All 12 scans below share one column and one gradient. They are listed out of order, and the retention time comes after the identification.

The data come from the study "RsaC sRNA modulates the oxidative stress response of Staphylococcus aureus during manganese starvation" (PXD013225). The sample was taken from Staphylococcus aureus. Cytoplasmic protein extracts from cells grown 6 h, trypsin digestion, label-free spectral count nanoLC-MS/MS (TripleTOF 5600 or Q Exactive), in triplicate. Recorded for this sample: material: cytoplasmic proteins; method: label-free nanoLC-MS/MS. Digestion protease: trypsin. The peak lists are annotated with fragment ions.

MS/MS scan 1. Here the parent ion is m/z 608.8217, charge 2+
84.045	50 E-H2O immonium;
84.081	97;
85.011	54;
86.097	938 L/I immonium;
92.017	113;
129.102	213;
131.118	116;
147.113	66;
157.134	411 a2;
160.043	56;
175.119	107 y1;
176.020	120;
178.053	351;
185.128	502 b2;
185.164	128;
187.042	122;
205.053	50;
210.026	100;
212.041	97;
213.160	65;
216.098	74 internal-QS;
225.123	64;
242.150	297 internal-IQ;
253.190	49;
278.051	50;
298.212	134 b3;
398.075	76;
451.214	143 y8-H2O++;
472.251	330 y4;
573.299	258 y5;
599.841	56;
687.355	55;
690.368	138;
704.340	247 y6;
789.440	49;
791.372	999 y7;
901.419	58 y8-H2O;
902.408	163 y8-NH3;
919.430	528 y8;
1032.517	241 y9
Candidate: AIIQSMTPAER, probability 0.99
Elution time: 73.7 minutes

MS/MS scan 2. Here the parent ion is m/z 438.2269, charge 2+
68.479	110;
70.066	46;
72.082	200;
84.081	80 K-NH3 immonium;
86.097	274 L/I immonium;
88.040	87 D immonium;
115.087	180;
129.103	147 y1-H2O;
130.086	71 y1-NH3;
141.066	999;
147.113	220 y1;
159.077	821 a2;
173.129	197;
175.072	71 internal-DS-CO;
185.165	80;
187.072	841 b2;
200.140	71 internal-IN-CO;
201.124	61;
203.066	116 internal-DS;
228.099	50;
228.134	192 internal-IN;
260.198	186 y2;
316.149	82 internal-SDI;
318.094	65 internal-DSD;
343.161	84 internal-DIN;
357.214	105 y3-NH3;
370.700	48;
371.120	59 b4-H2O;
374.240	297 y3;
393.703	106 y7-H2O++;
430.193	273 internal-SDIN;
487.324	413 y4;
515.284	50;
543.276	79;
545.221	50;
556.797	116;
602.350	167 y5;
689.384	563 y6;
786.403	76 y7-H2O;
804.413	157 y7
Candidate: ADSDINIK, probability 0.99
Elution time: 41.0 minutes

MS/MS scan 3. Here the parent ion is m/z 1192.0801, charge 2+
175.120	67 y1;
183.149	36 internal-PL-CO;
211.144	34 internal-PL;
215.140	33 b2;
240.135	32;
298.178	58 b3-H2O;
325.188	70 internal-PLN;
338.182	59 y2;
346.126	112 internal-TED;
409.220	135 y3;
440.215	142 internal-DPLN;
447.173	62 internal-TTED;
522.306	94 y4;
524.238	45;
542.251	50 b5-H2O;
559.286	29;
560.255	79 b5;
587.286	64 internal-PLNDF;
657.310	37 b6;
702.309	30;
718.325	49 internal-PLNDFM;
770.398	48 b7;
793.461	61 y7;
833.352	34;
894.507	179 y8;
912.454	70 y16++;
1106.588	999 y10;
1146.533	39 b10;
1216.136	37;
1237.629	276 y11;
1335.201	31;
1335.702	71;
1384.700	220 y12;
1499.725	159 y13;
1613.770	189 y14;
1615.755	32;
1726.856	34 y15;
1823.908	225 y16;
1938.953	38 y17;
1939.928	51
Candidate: ITTEDPLNDFMPDTGTIIAYR, probability 0.99
Elution time: 136.6 minutes

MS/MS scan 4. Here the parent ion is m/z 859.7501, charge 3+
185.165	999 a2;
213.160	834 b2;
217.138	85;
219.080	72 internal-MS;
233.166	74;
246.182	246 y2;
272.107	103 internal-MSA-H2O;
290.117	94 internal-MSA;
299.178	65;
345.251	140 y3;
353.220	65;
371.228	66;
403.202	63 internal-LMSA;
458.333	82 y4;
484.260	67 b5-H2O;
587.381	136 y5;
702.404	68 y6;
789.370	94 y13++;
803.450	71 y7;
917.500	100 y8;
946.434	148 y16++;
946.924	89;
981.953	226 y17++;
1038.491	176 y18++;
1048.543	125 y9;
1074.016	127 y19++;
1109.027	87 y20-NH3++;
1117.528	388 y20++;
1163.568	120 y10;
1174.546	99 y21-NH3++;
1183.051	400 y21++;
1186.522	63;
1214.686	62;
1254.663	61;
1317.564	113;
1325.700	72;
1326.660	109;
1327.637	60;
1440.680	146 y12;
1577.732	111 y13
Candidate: VLMSALANAEHNYDMNTDELVVK, probability 0.99
Elution time: 132.6 minutes

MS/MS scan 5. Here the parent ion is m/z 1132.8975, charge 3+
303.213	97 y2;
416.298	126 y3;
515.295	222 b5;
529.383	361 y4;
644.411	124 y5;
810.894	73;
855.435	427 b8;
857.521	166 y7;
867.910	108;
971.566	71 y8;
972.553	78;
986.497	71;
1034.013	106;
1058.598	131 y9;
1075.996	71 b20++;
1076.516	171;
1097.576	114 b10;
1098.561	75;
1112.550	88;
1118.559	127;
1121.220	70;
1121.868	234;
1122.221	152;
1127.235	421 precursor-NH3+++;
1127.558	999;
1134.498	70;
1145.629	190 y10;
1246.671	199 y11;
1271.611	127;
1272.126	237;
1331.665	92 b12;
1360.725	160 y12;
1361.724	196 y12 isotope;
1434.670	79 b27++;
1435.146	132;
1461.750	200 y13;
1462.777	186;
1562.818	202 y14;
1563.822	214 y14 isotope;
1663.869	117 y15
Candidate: VATSRPQDNKSFSSNNTTTNTSSNNVDILKR, probability 0.99
Elution time: 94.3 minutes

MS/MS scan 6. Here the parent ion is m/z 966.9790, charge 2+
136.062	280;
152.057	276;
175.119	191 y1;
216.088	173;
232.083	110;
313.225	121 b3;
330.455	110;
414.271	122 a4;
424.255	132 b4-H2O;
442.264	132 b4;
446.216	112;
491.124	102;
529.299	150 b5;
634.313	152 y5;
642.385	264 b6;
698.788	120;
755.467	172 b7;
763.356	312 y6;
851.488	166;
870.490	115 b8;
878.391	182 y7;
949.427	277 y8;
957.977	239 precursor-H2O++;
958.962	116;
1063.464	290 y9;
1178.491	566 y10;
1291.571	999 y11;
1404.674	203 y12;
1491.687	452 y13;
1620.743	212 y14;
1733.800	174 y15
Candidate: KALESIIDNADETTQER, probability 0.98
Elution time: 106.2 minutes

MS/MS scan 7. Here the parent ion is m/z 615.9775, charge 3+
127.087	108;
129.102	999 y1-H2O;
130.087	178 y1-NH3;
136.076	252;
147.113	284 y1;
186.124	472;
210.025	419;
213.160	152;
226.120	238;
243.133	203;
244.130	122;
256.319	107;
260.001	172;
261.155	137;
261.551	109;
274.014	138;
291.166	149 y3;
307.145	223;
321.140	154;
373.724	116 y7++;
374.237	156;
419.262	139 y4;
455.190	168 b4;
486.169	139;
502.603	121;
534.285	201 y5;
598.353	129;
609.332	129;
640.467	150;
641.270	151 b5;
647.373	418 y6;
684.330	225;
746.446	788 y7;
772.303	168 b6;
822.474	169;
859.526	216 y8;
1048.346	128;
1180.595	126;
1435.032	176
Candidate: NPDQWMNTIVIDKGSK, probability 0.99
Elution time: 117.8 minutes

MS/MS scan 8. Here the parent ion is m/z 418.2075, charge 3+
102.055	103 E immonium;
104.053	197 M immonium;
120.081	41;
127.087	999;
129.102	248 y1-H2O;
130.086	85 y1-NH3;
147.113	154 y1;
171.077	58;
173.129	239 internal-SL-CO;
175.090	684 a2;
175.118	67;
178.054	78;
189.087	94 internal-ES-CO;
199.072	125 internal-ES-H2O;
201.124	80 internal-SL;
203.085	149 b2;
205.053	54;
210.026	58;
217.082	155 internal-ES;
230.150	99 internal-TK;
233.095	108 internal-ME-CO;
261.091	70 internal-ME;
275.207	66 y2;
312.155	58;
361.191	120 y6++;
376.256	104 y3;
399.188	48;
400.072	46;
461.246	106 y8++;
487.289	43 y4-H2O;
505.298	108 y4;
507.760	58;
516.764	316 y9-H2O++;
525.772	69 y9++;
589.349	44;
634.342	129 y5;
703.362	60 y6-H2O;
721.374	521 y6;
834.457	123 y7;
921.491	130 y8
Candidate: AMESLSEETKK, probability 0.99
Elution time: 46.5 minutes

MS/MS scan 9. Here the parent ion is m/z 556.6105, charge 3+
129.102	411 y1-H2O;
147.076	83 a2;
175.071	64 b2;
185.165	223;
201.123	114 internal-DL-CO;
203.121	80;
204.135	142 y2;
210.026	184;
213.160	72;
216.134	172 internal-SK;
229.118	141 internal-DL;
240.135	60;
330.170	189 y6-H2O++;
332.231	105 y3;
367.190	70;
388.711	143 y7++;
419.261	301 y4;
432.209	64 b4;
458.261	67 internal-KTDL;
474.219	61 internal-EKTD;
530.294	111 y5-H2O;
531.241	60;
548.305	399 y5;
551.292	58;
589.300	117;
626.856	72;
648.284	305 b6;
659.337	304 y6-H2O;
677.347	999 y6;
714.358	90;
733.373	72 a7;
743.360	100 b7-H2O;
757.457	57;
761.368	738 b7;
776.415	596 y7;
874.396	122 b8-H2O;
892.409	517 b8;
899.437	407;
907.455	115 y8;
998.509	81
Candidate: SSEKTDLMVEESKGK, probability 0.99
Elution time: 71.7 minutes

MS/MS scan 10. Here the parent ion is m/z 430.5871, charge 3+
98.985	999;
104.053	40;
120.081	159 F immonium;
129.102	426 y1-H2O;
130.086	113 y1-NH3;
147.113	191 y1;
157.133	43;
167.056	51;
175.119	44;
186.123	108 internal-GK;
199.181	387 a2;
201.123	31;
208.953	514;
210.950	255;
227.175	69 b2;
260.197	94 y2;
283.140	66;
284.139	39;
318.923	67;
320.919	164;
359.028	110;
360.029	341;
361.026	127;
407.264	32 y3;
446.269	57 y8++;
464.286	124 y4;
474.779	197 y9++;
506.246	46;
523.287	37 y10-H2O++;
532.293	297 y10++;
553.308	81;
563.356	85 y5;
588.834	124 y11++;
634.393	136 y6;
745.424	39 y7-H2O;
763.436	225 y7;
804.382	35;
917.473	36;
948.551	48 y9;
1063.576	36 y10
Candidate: IIDGKEAVGFLK, probability 0.99
Elution time: 108.4 minutes

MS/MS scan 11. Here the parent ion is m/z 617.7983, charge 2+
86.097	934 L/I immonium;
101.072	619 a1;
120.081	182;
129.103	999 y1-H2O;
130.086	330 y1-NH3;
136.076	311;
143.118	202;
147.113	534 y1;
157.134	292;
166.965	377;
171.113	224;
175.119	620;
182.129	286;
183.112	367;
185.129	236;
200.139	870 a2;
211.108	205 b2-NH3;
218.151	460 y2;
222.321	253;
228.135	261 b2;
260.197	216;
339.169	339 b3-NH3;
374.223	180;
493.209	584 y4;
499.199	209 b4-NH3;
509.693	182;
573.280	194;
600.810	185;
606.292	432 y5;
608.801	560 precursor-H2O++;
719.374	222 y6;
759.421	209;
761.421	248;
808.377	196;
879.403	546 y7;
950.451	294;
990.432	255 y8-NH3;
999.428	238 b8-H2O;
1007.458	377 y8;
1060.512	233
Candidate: QVQC[+57.0215]IIC[+57.0215]DAK, probability 0.99
Elution time: 65.7 minutes

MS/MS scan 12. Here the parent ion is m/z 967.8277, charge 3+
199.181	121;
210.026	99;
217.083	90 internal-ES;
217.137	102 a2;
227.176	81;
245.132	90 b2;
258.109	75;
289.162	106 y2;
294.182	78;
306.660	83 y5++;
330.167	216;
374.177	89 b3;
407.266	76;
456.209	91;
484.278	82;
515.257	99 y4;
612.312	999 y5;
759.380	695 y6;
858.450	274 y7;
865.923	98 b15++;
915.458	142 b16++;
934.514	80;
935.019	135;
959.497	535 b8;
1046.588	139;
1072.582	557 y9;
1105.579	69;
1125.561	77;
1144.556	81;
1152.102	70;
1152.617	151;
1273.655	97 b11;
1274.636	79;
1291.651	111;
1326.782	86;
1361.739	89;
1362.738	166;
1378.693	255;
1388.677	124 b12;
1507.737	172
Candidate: LMEVKQTESNIDIDNVLTVFPPENR, probability 0.99
Elution time: 135.7 minutes